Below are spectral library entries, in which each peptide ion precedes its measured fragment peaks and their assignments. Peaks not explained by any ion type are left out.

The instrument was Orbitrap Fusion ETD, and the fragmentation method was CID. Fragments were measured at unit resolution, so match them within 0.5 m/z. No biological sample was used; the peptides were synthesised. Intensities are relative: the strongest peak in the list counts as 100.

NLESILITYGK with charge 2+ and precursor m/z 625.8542
- 200.20[12%] a2
- 228.21[19%] b2
- 357.26[14%] b3
- 367.22[21%] y3
- 444.30[9%] b4
- 468.29[35%] y4
- 469.23[10%] y4 isotope
- 512.46[11%] y9 2+
- 539.26[19%] b5-H2O
- 557.36[9%] b5
- 568.99[12%] y10 2+
- 581.39[43%] y5
- 582.44[20%] y5 isotope
- 616.66[100%] prec-H2O 2+
- 670.48[17%] b6
- 694.47[34%] y6
- 695.43[11%] y6 isotope
- 765.53[9%] b7-H2O
- 783.52[15%] b7
- 807.59[12%] y7
- 884.55[15%] b8
- 894.58[42%] y8
- 895.57[17%] y8 isotope
- 1023.57[67%] y9
- 1024.58[28%] y9 isotope
Est. probability: 0.99

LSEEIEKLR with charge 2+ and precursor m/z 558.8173
- 175.16[9%] y1
- 183.15[4%] b2-H2O
- 201.14[6%] b2
- 288.24[13%] y2
- 312.18[10%] b3-H2O
- 385.35[10%] y6-H2O 2+
- 394.41[10%] y6 2+
- 416.30[37%] y3
- 417.20[7%] y3 isotope
- 431.34[5%] a4
- 441.29[9%] b4-H2O
- 459.03[62%] y7 2+
- 493.50[10%] y8-H2O 2+
- 502.51[100%] y8 2+
- 544.36[12%] a5
- 545.34[51%] y4
- 546.45[20%] y4 isotope
- 549.70[88%] prec-H2O 2+
- 572.32[4%] b5
- 658.47[43%] y5
- 659.46[14%] y5 isotope
- 683.29[5%] b6-H2O
- 701.40[11%] b6
- 787.49[31%] y6
- 788.50[12%] y6 isotope
- 829.46[5%] b7
- 916.57[25%] y7
- 917.57[10%] y7 isotope
- 942.56[11%] b8
- 943.56[5%] b8 isotope
- 1003.62[10%] y8
Est. probability: 0.99

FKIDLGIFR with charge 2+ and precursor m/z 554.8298
- 276.21[24%] b2
- 322.25[4%] y2
- 371.26[3%] b3-H2O
- 389.31[15%] b3
- 390.31[2%] b3 isotope
- 435.26[2%] y3
- 481.51[16%] y8 2+
- 492.35[15%] y4
- 493.25[4%] y4 isotope
- 504.33[11%] b4
- 505.30[3%] b4 isotope
- 546.06[6%] prec-H2O 2+
- 605.39[21%] y5
- 606.39[6%] y5 isotope
- 617.44[8%] b5
- 618.41[2%] b5 isotope
- 720.46[36%] y6
- 721.47[12%] y6 isotope
- 787.48[3%] b7
- 788.47[1%] b7 isotope
- 833.50[100%] y7
- 834.54[40%] y7 isotope
- 934.54[2%] b8
- 935.59[1%] b8 isotope
Est. probability: 0.99

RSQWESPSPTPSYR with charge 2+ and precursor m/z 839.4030
- 505.29[27%] y4-NH3
- 506.25[6%] y4-NH3 isotope
- 522.32[17%] y4
- 558.30[7%] b4
- 659.33[18%] a5
- 670.35[17%] b5-NH3
- 671.32[8%] b5-NH3 isotope
- 687.36[77%] b5
- 688.36[30%] b5 isotope
- 720.40[12%] y6
- 757.39[8%] b6-NH3
- 774.39[22%] b6
- 807.56[15%] y7
- 830.82[100%] prec-H2O 2+
- 904.49[30%] y8
- 905.47[15%] y8 isotope
- 930.46[7%] a8
- 940.45[6%] b8-H2O
- 941.43[8%] b8-NH3
- 958.46[27%] b8
- 959.43[14%] b8 isotope
- 973.46[6%] y9-H2O
- 974.47[9%] y9-NH3
- 991.50[91%] y9
- 992.48[51%] y9 isotope
- 1120.51[8%] y10
- 1138.47[12%] b10-H2O
- 1139.49[13%] b10-NH3
- 1156.54[47%] b10
- 1157.54[31%] b10 isotope
- 1306.60[11%] y11
- 1307.59[7%] y11 isotope
- 1340.57[6%] b12
- 1503.63[19%] b13
- 1504.63[18%] b13 isotope
- 1521.63[17%] y13
- 1522.65[15%] y13 isotope
Est. probability: 0.99

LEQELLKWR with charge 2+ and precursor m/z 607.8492
- 175.13[4%] y1
- 215.16[12%] a2
- 243.16[18%] b2
- 354.23[8%] b3-NH3
- 361.25[61%] y2
- 362.21[9%] y2 isotope
- 371.24[14%] b3
- 482.28[7%] b4-H2O
- 487.00[100%] y7 2+
- 489.32[65%] y3
- 490.23[13%] y3 isotope
- 500.25[17%] b4
- 542.32[15%] y8-H2O 2+
- 551.55[49%] y8 2+
- 595.44[10%] b5-H2O
- 598.59[57%] prec-H2O 2+
- 602.42[50%] y4
- 603.45[11%] y4 isotope
- 613.36[10%] b5
- 709.43[4%] b6-NH3
- 715.49[52%] y5
- 716.53[18%] y5 isotope
- 726.47[20%] b6
- 727.45[5%] b6 isotope
- 844.53[47%] y6
- 845.54[20%] y6 isotope
- 955.54[9%] y7-NH3
- 956.58[4%] y7-NH3 isotope
- 972.58[51%] y7
- 973.59[24%] y7 isotope
- 1040.59[14%] b8
- 1041.58[5%] b8 isotope
Est. probability: 0.99